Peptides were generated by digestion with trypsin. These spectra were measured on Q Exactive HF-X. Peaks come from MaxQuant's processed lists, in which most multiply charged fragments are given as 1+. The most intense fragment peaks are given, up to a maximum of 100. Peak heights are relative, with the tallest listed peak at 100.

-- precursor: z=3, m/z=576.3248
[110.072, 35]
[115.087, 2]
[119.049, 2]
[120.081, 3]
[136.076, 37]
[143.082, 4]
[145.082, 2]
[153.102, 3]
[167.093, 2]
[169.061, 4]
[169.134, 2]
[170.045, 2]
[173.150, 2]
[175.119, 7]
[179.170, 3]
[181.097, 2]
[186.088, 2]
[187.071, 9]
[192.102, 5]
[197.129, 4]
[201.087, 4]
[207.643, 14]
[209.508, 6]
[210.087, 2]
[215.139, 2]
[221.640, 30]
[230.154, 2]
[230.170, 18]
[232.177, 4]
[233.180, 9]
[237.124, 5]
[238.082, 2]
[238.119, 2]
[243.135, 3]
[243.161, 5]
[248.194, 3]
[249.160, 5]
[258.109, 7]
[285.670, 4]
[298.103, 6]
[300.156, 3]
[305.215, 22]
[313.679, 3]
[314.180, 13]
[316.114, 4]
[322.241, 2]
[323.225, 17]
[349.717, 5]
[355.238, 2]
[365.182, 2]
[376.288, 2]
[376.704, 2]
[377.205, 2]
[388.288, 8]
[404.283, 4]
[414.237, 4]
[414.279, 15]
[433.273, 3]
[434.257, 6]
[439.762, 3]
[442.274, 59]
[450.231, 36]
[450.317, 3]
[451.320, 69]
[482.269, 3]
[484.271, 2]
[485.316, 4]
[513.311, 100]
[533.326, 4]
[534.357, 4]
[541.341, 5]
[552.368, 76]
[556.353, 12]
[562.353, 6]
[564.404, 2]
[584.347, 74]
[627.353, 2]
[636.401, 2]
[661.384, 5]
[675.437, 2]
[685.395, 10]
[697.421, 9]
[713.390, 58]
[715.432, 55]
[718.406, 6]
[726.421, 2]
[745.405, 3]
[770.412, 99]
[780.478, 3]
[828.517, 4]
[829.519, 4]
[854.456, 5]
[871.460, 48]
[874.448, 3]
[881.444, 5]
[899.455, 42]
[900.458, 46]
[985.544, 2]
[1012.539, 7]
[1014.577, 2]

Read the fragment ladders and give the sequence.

The precursor appears at m/z 576.3248 with charge 3+; its neutral mass is 1725.953 Da.

y series, read from the C-terminus, beginning at water plus a proton (19.018):
y1 451.320: +432.302 = K(+304.21)
y2 552.368: +101.048 = T
y3 715.432: +163.064 = Y
y4 828.517: +113.085 = L/I
y ion 1014.577: +186.060 = possibly W, or A + D, or E + G
Difference between MH+ and the last y ion: 712.38 = residues left unassigned

From a start of one proton (1.007), the b ions read from the N-terminal end:
b1 442.274: +441.267 = H with the terminal +304.21
b2 513.311: +71.037 = A
b3 584.347: +71.036 = A
b4 713.390: +129.043 = E
b5 770.412: +57.022 = G
b6 899.455: +129.043 = E
b7 1012.539: +113.084 = L/I
Last b -> MH+ - H2O (whole peptide): 696.41 = residues left unassigned

(tmtpro)-HAAEGEIYTK(tmtpro), calculated mass 1725.955 Da, is the peptide that was matched. The ladders do not distinguish L from I.

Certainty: confident
Peak assignments: 513.311 b2, 770.412 b5, 552.368 y2, 584.347 b3, 451.320 y1, 442.274 b1, 713.390 b4, 715.432 y3, 871.460 a6, 900.458 b6 13C, 899.455 b6, 136.076 Imm-Y, 450.231 b6++, 110.072 Imm-H, 221.640 b1++, 305.215 whole tag, 414.279 a1, 556.353 a3, 685.395 a4, 187.071 int. EG, 697.421 y3-H2O, 258.109 int. AEG, 1012.539 b7, 298.103 int. EGE-H2O, 881.444 b6-H2O, 201.087 int. AE, 534.357 y2-H2O, 169.061 int. EG-H2O, 143.082 int. AA, 316.114 int. EGE, 485.316 a2, 829.519 y4 13C, 828.517 y4, 243.135 int. EI, 300.156 int. GEI, 215.139 int. EI-CO, 115.087 int. AA-CO, 1014.577 y6, 376.704 b5-H2O++